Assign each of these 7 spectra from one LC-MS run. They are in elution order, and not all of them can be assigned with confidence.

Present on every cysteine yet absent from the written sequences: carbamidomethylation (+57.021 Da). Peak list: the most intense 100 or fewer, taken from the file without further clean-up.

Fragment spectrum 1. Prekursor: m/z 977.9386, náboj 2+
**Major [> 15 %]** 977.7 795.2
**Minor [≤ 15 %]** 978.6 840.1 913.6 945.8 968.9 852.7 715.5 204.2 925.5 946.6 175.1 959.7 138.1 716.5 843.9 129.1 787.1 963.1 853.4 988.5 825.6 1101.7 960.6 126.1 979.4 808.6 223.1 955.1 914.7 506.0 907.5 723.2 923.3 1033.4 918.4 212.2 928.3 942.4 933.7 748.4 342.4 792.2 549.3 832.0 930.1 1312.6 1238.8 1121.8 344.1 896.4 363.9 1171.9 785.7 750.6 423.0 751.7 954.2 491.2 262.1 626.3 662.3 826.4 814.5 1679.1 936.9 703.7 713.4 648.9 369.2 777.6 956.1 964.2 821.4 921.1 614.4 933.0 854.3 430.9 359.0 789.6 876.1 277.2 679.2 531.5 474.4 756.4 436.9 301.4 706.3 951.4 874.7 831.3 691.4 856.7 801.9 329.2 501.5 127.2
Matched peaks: none
What it could be: no peptide assigned

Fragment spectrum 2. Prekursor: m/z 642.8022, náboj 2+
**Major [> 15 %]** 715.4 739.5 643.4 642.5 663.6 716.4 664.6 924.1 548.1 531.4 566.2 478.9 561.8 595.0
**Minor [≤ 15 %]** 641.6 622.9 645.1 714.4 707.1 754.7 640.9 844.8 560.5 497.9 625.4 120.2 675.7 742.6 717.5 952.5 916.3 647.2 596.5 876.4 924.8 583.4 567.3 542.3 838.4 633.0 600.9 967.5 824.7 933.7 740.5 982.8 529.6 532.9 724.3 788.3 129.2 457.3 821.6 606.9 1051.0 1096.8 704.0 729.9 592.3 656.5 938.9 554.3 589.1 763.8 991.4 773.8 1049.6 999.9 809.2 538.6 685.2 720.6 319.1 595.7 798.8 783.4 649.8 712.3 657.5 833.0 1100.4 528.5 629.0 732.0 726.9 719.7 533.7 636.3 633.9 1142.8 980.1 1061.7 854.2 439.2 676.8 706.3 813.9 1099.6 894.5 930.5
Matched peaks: none
What it could be: no peptide assigned

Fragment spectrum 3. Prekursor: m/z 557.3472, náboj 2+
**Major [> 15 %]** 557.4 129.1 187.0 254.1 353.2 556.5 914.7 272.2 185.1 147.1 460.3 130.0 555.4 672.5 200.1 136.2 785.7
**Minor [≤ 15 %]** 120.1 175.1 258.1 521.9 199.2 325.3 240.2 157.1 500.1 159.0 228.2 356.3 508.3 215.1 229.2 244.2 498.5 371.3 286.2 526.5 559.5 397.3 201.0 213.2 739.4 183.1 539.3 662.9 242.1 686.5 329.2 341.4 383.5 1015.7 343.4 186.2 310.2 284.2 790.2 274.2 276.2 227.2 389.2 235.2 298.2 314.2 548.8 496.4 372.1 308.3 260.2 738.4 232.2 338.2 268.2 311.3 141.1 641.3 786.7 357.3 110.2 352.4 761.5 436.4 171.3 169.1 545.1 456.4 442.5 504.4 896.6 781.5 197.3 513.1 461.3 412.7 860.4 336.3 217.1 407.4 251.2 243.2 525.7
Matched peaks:
m/z 147.1: y1
m/z 276.2: y2
m/z 389.2: y3
m/z 460.3: y4
m/z 672.5: y6
m/z 785.7: y7
m/z 914.7: y8
m/z 521.9: y9^2
m/z 200.1: b2
m/z 329.2: b3
m/z 129.1: y1-H2O
m/z 258.1: y2-H2O
m/z 371.3: y3-H2O
m/z 896.6: y8-H2O
m/z 183.1: b2-NH3
m/z 461.3: y4 isotope
m/z 786.7: y7 isotope
What it could be:
* AKELLVAIEK (99%)
Monoisotopic mass: 1112.6805 Da
Bonds covered: 8 of 9
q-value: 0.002
From protein: UPF0053 protein BU323 (BU323, P57408)
Residues the ladder does not order: L5-V6

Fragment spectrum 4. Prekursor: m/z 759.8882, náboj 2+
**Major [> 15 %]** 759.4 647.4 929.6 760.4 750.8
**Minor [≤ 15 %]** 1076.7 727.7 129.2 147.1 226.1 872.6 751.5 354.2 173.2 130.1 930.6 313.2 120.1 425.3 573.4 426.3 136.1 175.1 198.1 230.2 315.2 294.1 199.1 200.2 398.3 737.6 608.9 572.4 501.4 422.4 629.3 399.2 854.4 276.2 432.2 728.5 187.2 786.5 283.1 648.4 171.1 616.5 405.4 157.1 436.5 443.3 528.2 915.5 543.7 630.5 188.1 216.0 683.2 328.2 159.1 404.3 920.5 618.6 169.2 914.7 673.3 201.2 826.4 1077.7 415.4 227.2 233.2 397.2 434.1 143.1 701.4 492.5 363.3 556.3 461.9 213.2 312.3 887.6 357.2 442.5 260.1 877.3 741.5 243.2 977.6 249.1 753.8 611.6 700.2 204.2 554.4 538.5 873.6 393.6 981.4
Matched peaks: none
What it could be: unidentified

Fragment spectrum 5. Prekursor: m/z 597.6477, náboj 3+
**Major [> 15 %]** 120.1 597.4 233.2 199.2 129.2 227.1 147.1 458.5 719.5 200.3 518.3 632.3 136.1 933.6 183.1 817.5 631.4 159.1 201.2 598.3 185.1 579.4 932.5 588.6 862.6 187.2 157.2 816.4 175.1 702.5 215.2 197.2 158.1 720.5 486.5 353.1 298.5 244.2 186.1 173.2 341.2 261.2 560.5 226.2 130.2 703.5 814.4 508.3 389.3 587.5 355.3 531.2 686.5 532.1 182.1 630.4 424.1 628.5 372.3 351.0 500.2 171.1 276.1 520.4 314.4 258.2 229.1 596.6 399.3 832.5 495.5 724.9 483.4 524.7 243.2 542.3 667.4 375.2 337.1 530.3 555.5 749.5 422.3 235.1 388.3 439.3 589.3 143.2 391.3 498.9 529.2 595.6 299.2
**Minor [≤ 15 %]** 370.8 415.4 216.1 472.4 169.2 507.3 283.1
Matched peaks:
m/z 147.1: y1
m/z 518.3: y4
m/z 631.4: y5
m/z 702.5: y6
m/z 816.4: y7
m/z 276.1: b2
m/z 862.6: b7
m/z 129.2: y1-H2O
m/z 472.4: b4-H2O
m/z 258.2: b2-H2O or y2-NH3
m/z 372.3: b3-NH3 or y3-NH3
m/z 389.3: y3 or b3
m/z 120.1: Imm-F
What it could be:
* FKLTNEEINAIENQK (85%)
Monoisotopic mass: 1789.9210 Da
Bonds covered: 7 of 14
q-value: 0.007
From protein: NADH-quinone oxidoreductase subunit E (nuoE, P57255)
Residues the ladder does not order: F1-K2, L3-E7, E12-Q14

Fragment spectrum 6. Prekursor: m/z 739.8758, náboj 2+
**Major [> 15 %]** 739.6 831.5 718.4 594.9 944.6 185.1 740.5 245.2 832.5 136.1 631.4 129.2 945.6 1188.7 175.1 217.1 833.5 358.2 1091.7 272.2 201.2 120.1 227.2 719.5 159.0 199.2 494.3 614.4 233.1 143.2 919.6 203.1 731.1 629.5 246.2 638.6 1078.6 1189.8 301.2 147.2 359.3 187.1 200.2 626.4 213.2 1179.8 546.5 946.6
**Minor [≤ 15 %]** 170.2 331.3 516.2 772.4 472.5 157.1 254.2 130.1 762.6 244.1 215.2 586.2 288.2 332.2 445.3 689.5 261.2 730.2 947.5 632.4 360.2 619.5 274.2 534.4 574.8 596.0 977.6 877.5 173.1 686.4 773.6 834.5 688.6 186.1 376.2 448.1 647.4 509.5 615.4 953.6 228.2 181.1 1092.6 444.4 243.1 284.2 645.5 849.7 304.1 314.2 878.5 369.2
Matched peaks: none
What it could be: unidentified

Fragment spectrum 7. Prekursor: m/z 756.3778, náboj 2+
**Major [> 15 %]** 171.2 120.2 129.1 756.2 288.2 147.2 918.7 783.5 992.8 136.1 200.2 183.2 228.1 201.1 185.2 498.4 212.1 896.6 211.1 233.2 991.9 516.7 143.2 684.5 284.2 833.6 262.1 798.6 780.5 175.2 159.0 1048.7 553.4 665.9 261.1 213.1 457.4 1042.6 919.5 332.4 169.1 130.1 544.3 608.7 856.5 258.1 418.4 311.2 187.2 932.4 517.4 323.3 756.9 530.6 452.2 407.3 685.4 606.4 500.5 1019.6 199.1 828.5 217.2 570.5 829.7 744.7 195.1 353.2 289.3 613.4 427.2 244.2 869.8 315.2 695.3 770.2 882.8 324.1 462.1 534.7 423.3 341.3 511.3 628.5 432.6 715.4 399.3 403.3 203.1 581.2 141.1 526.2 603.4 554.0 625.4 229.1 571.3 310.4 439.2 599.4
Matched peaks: none
What it could be: unassigned

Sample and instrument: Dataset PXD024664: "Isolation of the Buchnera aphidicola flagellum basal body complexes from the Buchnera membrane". Species: Buchnera aphidicola str. APS (Acyrthosiphon pisum). Tests a procedure to isolate flagellum basal body complexes from the membrane of the aphid endosymbiont Buchnera aphidicola. Samples were taken at five successive purification steps (lysate, pH 10, first spin, third spin, final pellet) and analysed by proteomics to follow the enrichment of flagellum-related proteins. The sample: strain: APS (symbiont of Acyrthosiphon pisum); material: Buchnera cells isolated from pea aphids; host: Acyrthosiphon pisum line LSR1, 4th instar. The peptides come from proteins digested with trypsin. Instrument used: Orbitrap Fusion. Fragment tolerance: 0.5 m/z.